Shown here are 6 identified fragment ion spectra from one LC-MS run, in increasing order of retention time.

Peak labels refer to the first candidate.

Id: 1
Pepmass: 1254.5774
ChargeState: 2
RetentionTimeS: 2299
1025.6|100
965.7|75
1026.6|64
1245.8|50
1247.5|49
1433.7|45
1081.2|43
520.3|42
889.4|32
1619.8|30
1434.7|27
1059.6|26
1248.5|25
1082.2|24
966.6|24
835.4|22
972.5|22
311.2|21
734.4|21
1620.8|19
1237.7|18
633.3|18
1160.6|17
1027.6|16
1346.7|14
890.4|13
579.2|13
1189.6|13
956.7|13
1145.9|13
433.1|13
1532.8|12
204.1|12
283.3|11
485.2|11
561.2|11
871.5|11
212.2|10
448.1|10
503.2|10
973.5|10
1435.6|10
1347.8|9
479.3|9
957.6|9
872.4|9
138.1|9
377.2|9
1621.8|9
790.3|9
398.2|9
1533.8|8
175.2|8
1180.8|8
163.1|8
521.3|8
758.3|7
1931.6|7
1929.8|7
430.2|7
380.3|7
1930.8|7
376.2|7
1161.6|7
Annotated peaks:
175.2 → y1+ +R
376.2 → y4+ +GGS
433.1 → y5+ +G
520.3 → y6+ +S
633.3 → y7+ +I
734.4 → y8+ +T
835.4 → y9+ +T
972.5 → y10+ +H
1059.6 → y11+ +S
1160.6 → y12+ +T
1247.5 → y13+ +S
1346.7 → y14+ +V
1433.7 → y15+ +S
1532.8 → y16+ +V
1619.8 → y17+ +S
1929.8 → y20+ +PNV
965.7 → y20++
1145.9 → y24++
579.2 → b6+
790.3 → b8+ +PN
889.4 → b9+ +V
503.2 → y6-NH3+
956.7 → y20-H2O++
561.2 → b6-H2O+
871.5 → b9-H2O+
377.2 → a4+
1245.8 → prec-H2O++
521.3 → y6+ isotope
890.4 → b9+ isotope
973.5 → y10+ isotope
1161.6 → y12+ isotope
1248.5 → y13+ isotope
1347.8 → y14+ isotope
1434.7 → y15+ isotope
1533.8 → y16+ isotope
1620.8 → y17+ isotope
1930.8 → y20+ isotope
Interpretation: MSGECAPNVSVSVSTSHTTISGGGSR
Match confidence: 0.90

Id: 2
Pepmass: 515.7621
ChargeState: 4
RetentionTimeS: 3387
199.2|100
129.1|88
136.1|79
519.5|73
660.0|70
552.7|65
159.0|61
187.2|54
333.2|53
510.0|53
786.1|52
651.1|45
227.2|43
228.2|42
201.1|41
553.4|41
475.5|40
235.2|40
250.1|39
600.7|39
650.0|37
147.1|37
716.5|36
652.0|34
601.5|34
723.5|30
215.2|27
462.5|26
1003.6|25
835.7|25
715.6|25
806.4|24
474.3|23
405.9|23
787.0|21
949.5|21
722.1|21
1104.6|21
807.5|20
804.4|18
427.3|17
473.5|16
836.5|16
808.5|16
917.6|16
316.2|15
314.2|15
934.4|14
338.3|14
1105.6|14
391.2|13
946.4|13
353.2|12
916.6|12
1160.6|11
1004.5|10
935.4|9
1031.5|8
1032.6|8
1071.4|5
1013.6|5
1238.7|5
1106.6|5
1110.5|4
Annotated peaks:
147.1 → y1+ +K
333.2 → y2+ +W
806.4 → y6+
934.4 → y7+ +Q
1071.4 → y8+ +H
722.1 → y11++ +EEL
786.1 → y12++ +K
835.7 → y13++ +V
650.0 → y15+++ +NY
391.2 → b3+ +LNY
129.1 → y1-H2O+
316.2 → y2-NH3+
136.1 → imm Y
159.0 → imm W
935.4 → y7+ isotope
Interpretation: LNYVKEELHQLQCEWK
Match confidence: 0.90

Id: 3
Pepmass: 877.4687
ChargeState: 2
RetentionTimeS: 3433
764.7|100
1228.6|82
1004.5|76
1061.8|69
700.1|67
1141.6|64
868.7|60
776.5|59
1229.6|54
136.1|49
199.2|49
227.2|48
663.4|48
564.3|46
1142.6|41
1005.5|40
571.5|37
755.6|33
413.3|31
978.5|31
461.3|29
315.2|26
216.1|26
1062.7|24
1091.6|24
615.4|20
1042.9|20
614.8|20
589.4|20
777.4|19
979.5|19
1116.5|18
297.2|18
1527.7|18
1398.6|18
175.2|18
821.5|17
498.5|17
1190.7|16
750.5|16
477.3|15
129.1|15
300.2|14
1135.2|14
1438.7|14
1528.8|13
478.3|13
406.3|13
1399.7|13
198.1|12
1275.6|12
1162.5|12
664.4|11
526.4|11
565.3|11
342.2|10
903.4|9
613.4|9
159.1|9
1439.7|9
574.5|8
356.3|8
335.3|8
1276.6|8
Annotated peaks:
175.2 → y1+ +R
335.3 → y3+ +CG
406.3 → y4+ +A
477.3 → y5+ +A
564.3 → y6+ +S
663.4 → y7+ +V
776.5 → y8+ +I
1004.5 → y10+ +EV
1141.6 → y11+ +H
571.5 → y11++
1228.6 → y12+ +S
614.8 → y12++
1398.6 → y14+ +GL
700.1 → y14++
1527.7 → y15+ +E
764.7 → y15++
227.2 → b2+ +LI
356.3 → b3+ +E
413.3 → b4+ +G
526.4 → b5+ +L
613.4 → b6+ +S
750.5 → b7+ +H
978.5 → b9+ +EV
1091.6 → b10+ +I
1190.7 → b11+ +V
199.2 → a2+
868.7 → prec-H2O++
565.3 → y6+ isotope
664.4 → y7+ isotope
777.4 → y8+ isotope
979.5 → b9+ isotope
1005.5 → y10+ isotope
1142.6 → y11+ isotope
1229.6 → y12+ isotope
1399.7 → y14+ isotope
1528.8 → y15+ isotope
Interpretation: LIEGLSHEVIVSAACGR
Match confidence: 0.90

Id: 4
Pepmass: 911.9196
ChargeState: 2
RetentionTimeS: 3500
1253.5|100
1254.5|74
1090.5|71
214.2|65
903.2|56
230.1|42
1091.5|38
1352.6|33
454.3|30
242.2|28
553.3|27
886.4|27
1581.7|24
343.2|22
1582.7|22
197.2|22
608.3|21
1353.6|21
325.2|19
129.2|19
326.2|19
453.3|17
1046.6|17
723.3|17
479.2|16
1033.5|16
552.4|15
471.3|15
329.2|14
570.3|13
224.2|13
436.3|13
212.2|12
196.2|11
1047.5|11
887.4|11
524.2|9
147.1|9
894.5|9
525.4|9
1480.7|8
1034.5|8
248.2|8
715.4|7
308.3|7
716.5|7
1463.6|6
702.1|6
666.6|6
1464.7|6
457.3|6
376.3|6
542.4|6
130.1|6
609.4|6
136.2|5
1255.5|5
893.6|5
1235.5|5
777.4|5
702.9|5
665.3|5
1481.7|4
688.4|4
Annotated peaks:
147.1 → y1+ +K
248.2 → y2+ +T
376.3 → y3+ +Q
479.2 → y4+ +C
608.3 → y5+ +E
723.3 → y6+ +D
886.4 → y7+ +Y
1033.5 → y8+ +F
1090.5 → y9+ +G
1253.5 → y10+ +Y
1352.6 → y11+ +V
1480.7 → y12+ +Q
1581.7 → y13+ +T
242.2 → b2+ +QI
343.2 → b3+ +T
471.3 → b4+ +Q
570.3 → b5+ +V
129.2 → y1-H2O+
230.1 → y2-H2O+
1235.5 → y10-H2O+
1463.6 → y12-NH3+
224.2 → b2-H2O+
325.2 → b3-H2O+
453.3 → b4-H2O+
454.3 → b4-NH3+
552.4 → b5-H2O+
553.3 → b5-NH3+
715.4 → b6-H2O+
214.2 → a2+
542.4 → a5+
903.2 → prec-H2O++
136.2 → imm Y
609.4 → y5+ isotope
887.4 → y7+ isotope
1034.5 → y8+ isotope
1091.5 → y9+ isotope
1254.5 → y10+ isotope
1353.6 → y11+ isotope
1464.7 → y12-NH3+ isotope
1481.7 → y12+ isotope
1582.7 → y13+ isotope
Interpretation: QITQVYGFYDECQTK
Match confidence: 0.90

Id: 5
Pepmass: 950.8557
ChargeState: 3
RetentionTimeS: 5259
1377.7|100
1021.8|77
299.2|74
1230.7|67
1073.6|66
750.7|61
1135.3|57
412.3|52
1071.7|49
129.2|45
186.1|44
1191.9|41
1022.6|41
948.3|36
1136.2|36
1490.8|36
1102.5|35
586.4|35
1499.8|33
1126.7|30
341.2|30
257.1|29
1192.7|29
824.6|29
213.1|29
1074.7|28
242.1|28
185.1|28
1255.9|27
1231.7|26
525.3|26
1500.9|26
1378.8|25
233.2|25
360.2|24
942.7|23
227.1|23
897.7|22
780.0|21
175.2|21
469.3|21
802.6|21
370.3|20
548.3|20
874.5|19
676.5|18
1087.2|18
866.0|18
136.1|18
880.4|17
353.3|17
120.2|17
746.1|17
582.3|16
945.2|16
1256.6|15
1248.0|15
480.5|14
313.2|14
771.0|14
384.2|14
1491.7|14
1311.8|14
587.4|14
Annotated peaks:
175.2 → y1+ +R
548.3 → y4+ +PFE
676.5 → y5+ +K
1073.6 → y9+
1499.8 → y13+
750.7 → y13++
897.7 → y15++ +FF
948.3 → y16++ +T
1021.8 → y17++ +F
1135.3 → y19++ +QV
1191.9 → y20++ +L
1255.9 → y21++ +Q
213.1 → b2+ +VL
341.2 → b3+ +Q
469.3 → b4+ +Q
582.3 → b5+ +L
1256.6 → y11-NH3+
185.1 → a2+
313.2 → a3+
880.4 → y22+++ or b15-H2O++
945.2 → prec-H2O+++
120.2 → imm F
1074.7 → y9+ isotope
1500.9 → y13+ isotope
Interpretation: VLQQLQVFTFFPESLPATKKPFER
Match confidence: 0.99

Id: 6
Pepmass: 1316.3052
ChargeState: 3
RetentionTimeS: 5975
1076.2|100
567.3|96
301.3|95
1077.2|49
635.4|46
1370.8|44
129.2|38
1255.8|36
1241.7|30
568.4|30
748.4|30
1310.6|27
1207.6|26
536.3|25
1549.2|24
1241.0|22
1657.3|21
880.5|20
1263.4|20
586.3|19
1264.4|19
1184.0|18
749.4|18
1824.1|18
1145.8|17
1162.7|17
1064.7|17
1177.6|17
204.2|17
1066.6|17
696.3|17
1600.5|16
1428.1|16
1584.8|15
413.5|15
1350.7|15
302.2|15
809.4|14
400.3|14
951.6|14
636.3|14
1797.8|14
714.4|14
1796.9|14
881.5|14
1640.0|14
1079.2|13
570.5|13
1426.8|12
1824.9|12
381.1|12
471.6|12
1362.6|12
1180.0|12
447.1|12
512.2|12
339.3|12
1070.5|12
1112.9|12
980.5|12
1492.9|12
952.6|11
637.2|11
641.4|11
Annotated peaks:
204.2 → y2+ +GK
301.3 → y3+ +P
400.3 → y4+ +V
570.5 → y6+ +GL
641.4 → y7+ +A
1079.2 → y20++
1370.8 → y24++
1492.9 → y26++ +ED
1600.5 → y28++ +SQ
536.3 → b5+
635.4 → b6+ +V
748.4 → b7+ +I
1207.6 → b11+
1824.1 → b32++
129.2 → y1-H2O+
1428.1 → y25++ or b24++
1310.6 → prec-H2O+++
636.3 → b6+ isotope
749.4 → b7+ isotope
Interpretation: GDILHVISQEDPNWWQAYREGDEDNQPLAGLVPGK
Match confidence: 0.90

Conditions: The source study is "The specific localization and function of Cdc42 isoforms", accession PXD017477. Taxonomy: Homo sapiens. Conditions of this sample: strain: HEK; material: cell lysate; extract: GFP-Trap immunoprecipitation, on-bead trypsin/LysC digest; time: 2 days after transfection. For digestion, trypsin was used. Acquisition details: instrument Orbitrap Fusion, fragmentation HCD. Expect fragment mass errors of up to 0.5 m/z.